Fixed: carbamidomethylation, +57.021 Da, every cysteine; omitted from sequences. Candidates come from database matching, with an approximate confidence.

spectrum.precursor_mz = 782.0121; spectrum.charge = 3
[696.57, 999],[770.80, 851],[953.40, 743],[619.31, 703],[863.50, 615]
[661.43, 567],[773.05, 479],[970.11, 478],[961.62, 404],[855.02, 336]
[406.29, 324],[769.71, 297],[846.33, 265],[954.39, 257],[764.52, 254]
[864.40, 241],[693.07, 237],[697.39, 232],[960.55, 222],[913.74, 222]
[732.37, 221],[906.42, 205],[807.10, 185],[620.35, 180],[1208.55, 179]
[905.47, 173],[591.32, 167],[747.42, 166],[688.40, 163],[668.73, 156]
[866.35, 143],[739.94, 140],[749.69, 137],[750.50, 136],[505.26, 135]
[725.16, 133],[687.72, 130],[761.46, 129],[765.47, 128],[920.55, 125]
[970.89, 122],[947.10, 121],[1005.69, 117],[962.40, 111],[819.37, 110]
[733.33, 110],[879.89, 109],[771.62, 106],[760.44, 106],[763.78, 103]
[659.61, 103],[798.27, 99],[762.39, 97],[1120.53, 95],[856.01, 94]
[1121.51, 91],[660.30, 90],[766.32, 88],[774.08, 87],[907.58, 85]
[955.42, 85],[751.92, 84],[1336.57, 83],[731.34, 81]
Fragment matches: y_3 +ACR (406.29), y_4 +V (505.26), y_5 +N (619.31), y_6 +I (732.37), y_7 +N (846.33), y_8 +N (960.55), y_12++ (696.57), y_13++ +S (739.94), b_8 (866.35), b_9 +S (953.40), b_13++ (693.07), b_15++ +NN (807.10), b_16++ +I (863.50), b_17++ +N (920.55), b_18++ +V (970.11), b_19++ +A (1005.69), y_5 isotope (620.35), y_6 isotope (733.33), b_9 isotope (954.39)
Best hit: KGDTGEDYSPGNYNNINVACR (confidence 90%)
Chemical formula: C96H146N30O37S | Calculated mass: 2343.0186 Da | Matched intensity: 44% | Observed mass: 2343.014 Da

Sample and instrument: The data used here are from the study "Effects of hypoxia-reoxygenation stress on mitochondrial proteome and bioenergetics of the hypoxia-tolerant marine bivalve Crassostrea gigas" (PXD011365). Origin (species): Magallana gigas. Digest: trypsin. Fragment tolerance: 0.5 m/z.